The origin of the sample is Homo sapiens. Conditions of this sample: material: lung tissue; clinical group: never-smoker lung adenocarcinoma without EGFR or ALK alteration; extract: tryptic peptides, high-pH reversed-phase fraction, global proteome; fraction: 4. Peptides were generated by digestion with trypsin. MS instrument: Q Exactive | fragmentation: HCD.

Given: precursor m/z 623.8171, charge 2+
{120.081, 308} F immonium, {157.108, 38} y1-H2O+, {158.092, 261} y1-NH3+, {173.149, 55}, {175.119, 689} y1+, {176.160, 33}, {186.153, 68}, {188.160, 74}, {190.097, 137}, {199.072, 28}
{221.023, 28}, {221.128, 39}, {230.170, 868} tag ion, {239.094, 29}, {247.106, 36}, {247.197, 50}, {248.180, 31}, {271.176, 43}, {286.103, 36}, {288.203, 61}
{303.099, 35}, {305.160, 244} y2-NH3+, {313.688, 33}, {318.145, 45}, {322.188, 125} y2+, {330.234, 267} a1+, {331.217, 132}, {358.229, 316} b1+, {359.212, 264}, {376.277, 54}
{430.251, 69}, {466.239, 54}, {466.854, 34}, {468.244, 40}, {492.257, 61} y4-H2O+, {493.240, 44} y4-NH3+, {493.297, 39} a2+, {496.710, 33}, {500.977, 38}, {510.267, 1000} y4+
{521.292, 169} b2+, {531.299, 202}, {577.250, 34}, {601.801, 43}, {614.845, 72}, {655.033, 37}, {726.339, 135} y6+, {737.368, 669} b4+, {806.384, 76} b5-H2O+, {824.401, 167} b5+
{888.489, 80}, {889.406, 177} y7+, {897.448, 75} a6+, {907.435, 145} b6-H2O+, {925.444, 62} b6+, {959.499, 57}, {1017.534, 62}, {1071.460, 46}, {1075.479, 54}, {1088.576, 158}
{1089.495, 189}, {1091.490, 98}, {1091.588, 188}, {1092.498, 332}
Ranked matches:
* (+229.16)-QYTDSTFR 99%
Formula: C52[13C]4H84N13[15N]O18
Error: +0.3 ppm
Bond coverage: 6 of 7
Neutral mass: 1245.620 Da
Order not shown by the fragments: T3-D4